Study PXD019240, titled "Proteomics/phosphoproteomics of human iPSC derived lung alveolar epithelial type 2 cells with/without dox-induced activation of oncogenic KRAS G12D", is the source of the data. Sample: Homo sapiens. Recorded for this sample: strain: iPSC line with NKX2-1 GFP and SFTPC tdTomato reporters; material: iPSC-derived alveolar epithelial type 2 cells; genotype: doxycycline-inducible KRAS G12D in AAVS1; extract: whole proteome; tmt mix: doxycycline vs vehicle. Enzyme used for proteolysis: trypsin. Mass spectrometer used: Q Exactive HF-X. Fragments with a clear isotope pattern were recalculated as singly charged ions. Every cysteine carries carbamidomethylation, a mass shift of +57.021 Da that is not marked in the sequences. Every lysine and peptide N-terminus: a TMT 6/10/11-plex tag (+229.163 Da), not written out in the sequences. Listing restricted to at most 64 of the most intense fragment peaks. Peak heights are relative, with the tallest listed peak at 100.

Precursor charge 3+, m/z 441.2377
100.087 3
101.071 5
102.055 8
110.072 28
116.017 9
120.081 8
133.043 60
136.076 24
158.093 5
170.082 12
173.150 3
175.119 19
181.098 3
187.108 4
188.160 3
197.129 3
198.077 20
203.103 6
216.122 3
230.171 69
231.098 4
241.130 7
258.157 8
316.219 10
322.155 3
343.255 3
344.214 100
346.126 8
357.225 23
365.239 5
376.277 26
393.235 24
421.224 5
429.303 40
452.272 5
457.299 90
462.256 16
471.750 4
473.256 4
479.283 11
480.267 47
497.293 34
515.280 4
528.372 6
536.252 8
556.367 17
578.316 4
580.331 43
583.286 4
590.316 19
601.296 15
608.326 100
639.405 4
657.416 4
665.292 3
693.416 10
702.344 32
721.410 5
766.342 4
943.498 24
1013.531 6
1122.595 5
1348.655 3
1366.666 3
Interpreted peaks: 344.214 is b1 | 457.299 is b2 | 230.171 is intact tag | 429.303 is a2 | 702.344 is y6-CH4SO | 357.225 is y3-CH4SO | 175.119 is y1 | 556.367 is b3 | 601.296 is y5-CH4SO | 316.219 is a1 | 536.252 is y4 | 258.157 is y2-CH4SO | 102.055 is imm E | 346.126 is TED internal | 528.372 is a3 | 158.093 is y1-NH3 | 421.224 is y3 | 639.405 is b4-H2O | 657.416 is b4 | 766.342 is y6 | 665.292 is y5 | 322.155 is y2
Candidate: NLVTEDVM(ox)R (0.99)
Mods: oxidation on M8; Chemical formula: C52[13C]4H97N14[15N]O19S; Bond coverage: 8 of 8; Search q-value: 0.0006; Taxon: Homo sapiens; Observed mass: 1320.691 Da; Stretches of unproven order: none